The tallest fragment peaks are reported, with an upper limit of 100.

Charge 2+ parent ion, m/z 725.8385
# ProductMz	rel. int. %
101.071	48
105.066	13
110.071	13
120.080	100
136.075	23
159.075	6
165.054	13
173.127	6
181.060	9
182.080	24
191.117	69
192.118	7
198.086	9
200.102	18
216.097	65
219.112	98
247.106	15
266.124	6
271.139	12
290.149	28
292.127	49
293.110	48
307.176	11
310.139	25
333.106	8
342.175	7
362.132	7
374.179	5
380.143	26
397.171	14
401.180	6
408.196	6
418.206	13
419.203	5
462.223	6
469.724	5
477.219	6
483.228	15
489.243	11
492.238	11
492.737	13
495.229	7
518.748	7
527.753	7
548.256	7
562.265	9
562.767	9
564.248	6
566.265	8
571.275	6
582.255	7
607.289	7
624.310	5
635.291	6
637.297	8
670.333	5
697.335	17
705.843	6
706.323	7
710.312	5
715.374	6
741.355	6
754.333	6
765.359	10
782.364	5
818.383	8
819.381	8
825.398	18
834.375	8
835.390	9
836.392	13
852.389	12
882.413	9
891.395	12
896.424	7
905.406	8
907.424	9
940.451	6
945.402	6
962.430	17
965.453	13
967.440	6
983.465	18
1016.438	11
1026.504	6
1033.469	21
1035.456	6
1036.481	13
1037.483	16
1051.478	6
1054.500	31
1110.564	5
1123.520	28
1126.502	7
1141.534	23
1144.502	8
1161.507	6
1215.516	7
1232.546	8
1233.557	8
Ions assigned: 101.071 = immonium Q | 110.071 = immonium H | 120.080 = immonium F | 136.075 = immonium Y | 159.075 = int(GT) | 182.080 = y1+ | 191.117 = a2+ | 198.086 = int(SQ-H2O) | 200.102 = int(AQ) | 216.097 = int(SQ) | 219.112 = b2+ | 266.124 = int(HQ) | 271.139 = int(AAQ) | 290.149 = b3+ | 292.127 = y2-H2O+ | 293.110 = y2-NH3+ | 310.139 = y2+ | 342.175 = int(AAQA) | 380.143 = y3-NH3+ | 397.171 = y3+ | 401.180 = b4-NH3+ | 408.196 = int(QAAH) | 418.206 = b4+ | 483.228 = b10-H2O++ | 489.243 = b5+ | 492.238 = b10++ | 492.737 = b10++ M+1 | 518.748 = b11-H2O++ | 527.753 = b11++ | 562.265 = b12-H2O++ | 562.767 = b12-H2O++ M+1 | 571.275 = b12++ | 635.291 = b13++ | 697.335 = b7+ | 754.333 = y7+ | 825.398 = b8+ | 882.413 = b9+ | 891.395 = y8+ | 945.402 = y9-NH3+ | 962.430 = y9+ | 965.453 = b10-H2O+ | 983.465 = b10+ | 1016.438 = y10-NH3+ | 1026.504 = a11+ | 1033.469 = y10+ | 1036.481 = b11-H2O+ | 1037.483 = b11-NH3+ | 1054.500 = b11+ | 1123.520 = b12-H2O+ | 1141.534 = b12+ | 1144.502 = y11-NH3+ | 1232.546 = y12+ | 1233.557 = y12+ M+1
Peptide candidates: {"FAAQAAHQGTASQY": 0.99}
Modifications: none
Elemental formula: C63H91N19O21
Precursor mass error: -0.9 ppm
From protein: Copine-1 (CPNE1, Q99829)
Organism: Homo sapiens

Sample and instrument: The sample is from Homo sapiens. Fragmented using HCD.